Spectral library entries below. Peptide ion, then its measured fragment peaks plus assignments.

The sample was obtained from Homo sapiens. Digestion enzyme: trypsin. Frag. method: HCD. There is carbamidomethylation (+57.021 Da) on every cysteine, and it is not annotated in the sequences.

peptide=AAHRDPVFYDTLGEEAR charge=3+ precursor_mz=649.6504
    136.076 = 15 = imm(Y)
    146.764 = 3
    147.113 = 3
    159.092 = 5
    163.007 = 3
    172.010 = 3
    172.505 = 3
    175.120 = 8 = y1
    181.199 = 3
    187.086 = 5
    187.145 = 4
    197.128 = 3 = internal PV
    200.953 = 3
    207.281 = 4
    222.840 = 3
    235.118 = 4
    246.157 = 15 = y2
    251.068 = 4
    276.136 = 5 = b5(2+)
    298.155 = 15
    308.234 = 6
    315.180 = 8
    324.665 = 6 = b6(2+)
    360.201 = 22
    374.198 = 22 = b7(2+)
    416.792 = 4
    426.167 = 6 = internal FYD
    447.734 = 6 = b8(2+)
    462.688 = 4
    471.749 = 22
    478.219 = 6
    535.797 = 6
    543.335 = 4
    551.271 = 18 = b5
    561.264 = 70 = y5
    586.778 = 19 = b10(2+)
    589.329 = 21
    607.343 = 19
    627.784 = 5
    628.301 = 6 = b11-H2O(2+)
    628.817 = 7
    632.349 = 7
    633.336 = 6
    674.351 = 33 = y6
    716.373 = 7
    719.394 = 15 = a7
    738.327 = 6
    747.387 = 37 = b7
    775.399 = 31 = y7
    796.393 = 6
    845.441 = 16
    877.423 = 5 = b8-NH3
    879.022 = 5
    890.425 = 27 = y8
    894.459 = 22 = b8
    942.493 = 100
    943.472 = 28
    1053.486 = 24 = y9
    1200.571 = 15
    1285.773 = 6
Confidence: confident

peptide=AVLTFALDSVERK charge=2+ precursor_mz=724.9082
    120.081 = 27 = imm(F)
    133.043 = 17
    143.118 = 41 = a2
    171.113 = 49 = b2
    183.149 = 15
    185.127 = 20 = internal AL
    187.144 = 6 = internal LT-CO
    193.372 = 5
    197.127 = 5 = internal LT-H2O
    211.144 = 10
    215.139 = 8 = internal LT
    221.128 = 6
    230.096 = 16
    246.126 = 18
    258.091 = 53
    261.120 = 5
    274.121 = 18
    280.164 = 6
    284.196 = 23 = b3
    300.148 = 4
    300.194 = 7
    303.216 = 6 = y2
    320.162 = 5 = internal TFA
    343.177 = 7
    367.232 = 17 = b4-H2O
    371.175 = 50
    377.188 = 9
    385.243 = 20 = b4
    413.213 = 9
    456.264 = 5
    460.878 = 5
    490.259 = 5
    496.261 = 5
    514.302 = 5 = b5-H2O
    518.243 = 16
    532.311 = 6 = b5
    532.790 = 10 = y9(2+)
    583.312 = 16 = y10(2+)
    618.358 = 31 = y5
    619.351 = 6
    631.323 = 8
    639.854 = 22 = y11(2+)
    666.804 = 20
    667.305 = 24
    669.814 = 5
    673.895 = 6
    702.285 = 50
    715.904 = 5 = parent-H2O(2+)
    733.383 = 45 = y6
    789.409 = 7
    815.368 = 40
    846.470 = 38 = y7
    847.457 = 6
    917.500 = 60 = y8
    936.478 = 8
    945.418 = 6
    962.438 = 100
    1064.573 = 69 = y9
    1075.527 = 40
    1077.512 = 8
    1078.498 = 7
    1165.626 = 63 = y10
    1235.543 = 38
    1278.706 = 18 = y11
Confidence: confident

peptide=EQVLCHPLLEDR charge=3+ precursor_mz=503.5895
    110.072 = 21 = imm(H)
    120.081 = 1
    129.066 = 23
    129.102 = 2
    131.118 = 3
    133.043 = 4 = imm(C(cam))
    147.077 = 4
    158.092 = 2 = y1-NH3
    159.092 = 1
    175.119 = 15 = y1
    183.113 = 3
    183.149 = 3 = internal PL-CO
    185.165 = 5 = internal VL-CO
    195.076 = 4
    207.088 = 1
    211.145 = 3 = internal PL
    212.103 = 9
    213.160 = 2 = internal VL
    223.071 = 4
    235.119 = 3 = internal HP
    240.098 = 35 = b2-H2O
    241.080 = 3 = b2-NH3
    246.129 = 1 = internal LC-CO
    253.075 = 4
    257.095 = 2
    258.109 = 6 = b2
    270.102 = 5 = internal CH-CO
    274.122 = 2 = internal LC
    281.070 = 8
    288.203 = 2
    290.146 = 11 = y2
    294.145 = 5
    298.097 = 21 = internal CH
    302.160 = 3
    311.171 = 8
    320.172 = 5
    339.167 = 12 = b3-H2O
    343.209 = 1
    371.709 = 6 = y6(2+)
    373.190 = 3 = internal VLC
    411.181 = 11 = internal LCH
    419.189 = 5 = y3
    431.233 = 7 = y7-H2O(2+)
    440.237 = 13 = y7(2+)
    482.254 = 4
    510.251 = 3 = internal VLCH
    511.741 = 3 = y8-NH3(2+)
    520.254 = 14 = y8(2+)
    532.273 = 10 = y4
    559.279 = 2
    570.852 = 2
    576.795 = 17 = y9(2+)
    621.307 = 1
    626.330 = 12 = y10(2+)
    645.359 = 9 = y5
    654.306 = 1
    681.845 = 2 = y11-NH3(2+)
    700.366 = 2
    719.348 = 2
    724.401 = 1 = y6-H2O
    725.378 = 2 = y6-NH3
    742.410 = 100 = y6
    879.469 = 16 = y7
    1039.507 = 5 = y8
Confidence: confident

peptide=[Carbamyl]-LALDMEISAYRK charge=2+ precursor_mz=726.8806
    101.071 = 8
    104.053 = 3 = imm(M)
    110.072 = 8
    120.081 = 27
    129.102 = 16 = a1
    130.087 = 2 = y1-NH3
    131.081 = 2
    136.076 = 7 = imm(Y)
    147.114 = 3 = y1
    157.097 = 20 = b1
    157.134 = 6 = internal AL-CO
    185.129 = 7 = internal AL
    185.165 = 2
    187.144 = 2
    199.108 = 2
    201.124 = 9 = internal IS
    227.103 = 6
    228.134 = 30 = b2
    228.159 = 6
    229.119 = 3 = internal LD
    229.142 = 8
    244.166 = 14
    245.130 = 2
    300.155 = 7 = internal ALD
    317.147 = 3
    324.190 = 2
    341.219 = 5 = b3
    343.235 = 2
    352.260 = 2
    358.211 = 2
    368.242 = 7
    370.270 = 2
    376.186 = 3
    381.275 = 100
    396.287 = 6
    413.239 = 2
    430.229 = 6
    456.247 = 6 = b4
    476.368 = 2
    499.258 = 2 = y8(2+)
    537.317 = 2 = y4
    560.238 = 2
    593.831 = 3
    613.313 = 7 = y10(2+)
    624.348 = 16 = y5
    648.835 = 2 = y11(2+)
    661.310 = 2
    700.441 = 6
    705.378 = 3
    705.874 = 5
    737.431 = 18 = y6
    738.425 = 2
    834.365 = 2
    866.466 = 12 = y7
    900.442 = 2
    976.982 = 3
    977.993 = 3
    980.465 = 2
    984.443 = 2
    997.517 = 19 = y8
    1097.540 = 2
    1112.538 = 28 = y9
    1225.620 = 10 = y10
    1296.661 = 5 = y11
Confidence: confident

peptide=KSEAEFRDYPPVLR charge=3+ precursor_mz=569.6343
    120.082 = 3 = imm(F)
    129.102 = 22
    130.088 = 2
    136.077 = 3 = imm(Y)
    147.114 = 3
    175.119 = 15 = y1
    185.165 = 18 = internal VL-CO
    195.088 = 4
    213.160 = 5 = internal VL
    217.084 = 2 = internal SE
    217.134 = 1
    242.152 = 3
    257.163 = 3
    258.145 = 4
    271.179 = 2 = y2-NH3
    275.172 = 6
    291.194 = 3 = y5(2+)
    295.140 = 4
    310.116 = 3
    341.220 = 4
    365.187 = 2
    390.196 = 4
    409.187 = 4
    422.216 = 2
    453.712 = 5
    454.213 = 6
    484.326 = 6 = y4
    522.269 = 3
    537.270 = 6
    560.811 = 3
    563.629 = 4 = parent-H2O(3+)
    563.961 = 23 = parent-NH3(3+)
    581.378 = 11 = y5
    581.822 = 23 = y9(2+)
    617.364 = 4
    632.249 = 2
    645.372 = 3
    646.352 = 3
    646.846 = 3
    681.863 = 15 = y11(2+)
    725.330 = 11
    729.364 = 8
    730.445 = 3
    737.879 = 2
    744.443 = 15 = y6
    746.382 = 19 = y12(2+)
    758.448 = 2
    770.384 = 3
    780.894 = 8 = y13-H2O(2+)
    789.900 = 100 = y13(2+)
    794.892 = 10
    796.366 = 14
    829.514 = 5
    835.360 = 9
    859.468 = 4 = y7
    906.422 = 3
    907.401 = 13
    924.429 = 7
    944.541 = 7
    998.420 = 3
    1001.568 = 15
    1291.588 = 2
    1377.673 = 2
    1404.671 = 2
Confidence: confident